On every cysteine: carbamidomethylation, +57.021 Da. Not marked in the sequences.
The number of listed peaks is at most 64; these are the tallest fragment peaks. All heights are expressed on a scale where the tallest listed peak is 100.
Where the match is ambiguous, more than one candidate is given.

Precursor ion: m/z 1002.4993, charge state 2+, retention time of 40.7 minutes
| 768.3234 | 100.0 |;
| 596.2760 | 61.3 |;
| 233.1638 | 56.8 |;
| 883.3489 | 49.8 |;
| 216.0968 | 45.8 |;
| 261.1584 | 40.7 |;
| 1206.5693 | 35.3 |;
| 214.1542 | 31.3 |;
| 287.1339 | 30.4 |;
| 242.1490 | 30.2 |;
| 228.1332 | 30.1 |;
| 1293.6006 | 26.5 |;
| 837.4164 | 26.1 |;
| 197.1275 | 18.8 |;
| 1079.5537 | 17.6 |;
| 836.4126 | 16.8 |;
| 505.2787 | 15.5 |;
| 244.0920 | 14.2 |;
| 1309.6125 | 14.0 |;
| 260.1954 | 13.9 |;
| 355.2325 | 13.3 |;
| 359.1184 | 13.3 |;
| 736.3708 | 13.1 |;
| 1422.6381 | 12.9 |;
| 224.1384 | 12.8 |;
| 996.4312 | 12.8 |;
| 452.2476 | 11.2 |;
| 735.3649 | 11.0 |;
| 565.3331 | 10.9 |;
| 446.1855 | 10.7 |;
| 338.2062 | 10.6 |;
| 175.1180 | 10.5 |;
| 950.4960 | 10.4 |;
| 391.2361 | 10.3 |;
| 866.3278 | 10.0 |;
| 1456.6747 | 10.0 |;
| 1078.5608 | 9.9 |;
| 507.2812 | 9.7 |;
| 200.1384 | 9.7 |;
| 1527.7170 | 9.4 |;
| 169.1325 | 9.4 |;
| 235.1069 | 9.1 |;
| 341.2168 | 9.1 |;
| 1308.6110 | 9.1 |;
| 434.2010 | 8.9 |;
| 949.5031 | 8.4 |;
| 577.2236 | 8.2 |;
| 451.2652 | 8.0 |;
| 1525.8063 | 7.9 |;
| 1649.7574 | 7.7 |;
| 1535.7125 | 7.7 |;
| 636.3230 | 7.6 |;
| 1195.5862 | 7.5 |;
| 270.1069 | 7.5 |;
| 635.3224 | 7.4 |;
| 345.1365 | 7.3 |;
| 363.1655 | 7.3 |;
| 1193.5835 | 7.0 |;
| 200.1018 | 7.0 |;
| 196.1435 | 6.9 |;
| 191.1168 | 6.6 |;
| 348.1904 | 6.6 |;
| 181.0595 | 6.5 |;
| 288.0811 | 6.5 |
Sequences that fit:
* QLINLESPLIN[Deamidated]GDGNYSR, probability 99%
Molecular formula: C86H138N24O31; Theoretical neutral mass: 2002.9960 Da; Source protein: NAD-dependent epimerase/dehydratase (Fjoh_0359, A5FN21); Position in protein: 201-218; Protein's organism: Flavobacterium johnsoniae; Precursor neutral mass: 2002.984 Da
Peaks accounted for:
175.1180: y1
200.1384: IN-CO internal
214.1542: a2
224.1384: b2-H2O
228.1332: IN internal
242.1490: b2
288.0811: N[Deamidated]GD internal
338.2062: b3-NH3
341.2168: LIN internal
355.2325: b3
451.2652: b4-H2O
452.2476: b4-NH3
565.3331: b5-NH3
596.2760: y5
768.3234: y7
866.3278: y8-NH3
883.3489: y8
996.4312: y9
1206.5693: y11
1293.6006: y12
1422.6381: y13
1535.7125: y14
1649.7574: y15

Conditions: Derived from Flavobacterium johnsoniae UW101. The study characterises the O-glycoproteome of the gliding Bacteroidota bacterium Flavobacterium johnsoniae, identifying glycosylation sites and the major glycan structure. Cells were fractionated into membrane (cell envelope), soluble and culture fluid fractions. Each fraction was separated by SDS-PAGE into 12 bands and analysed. Sample conditions: strain: UW101; material: soluble fraction; extract: SDS-PAGE gel bands, trypsin digest. Proteins were cut into peptides with trypsin. Measured on Orbitrap Fusion Lumos.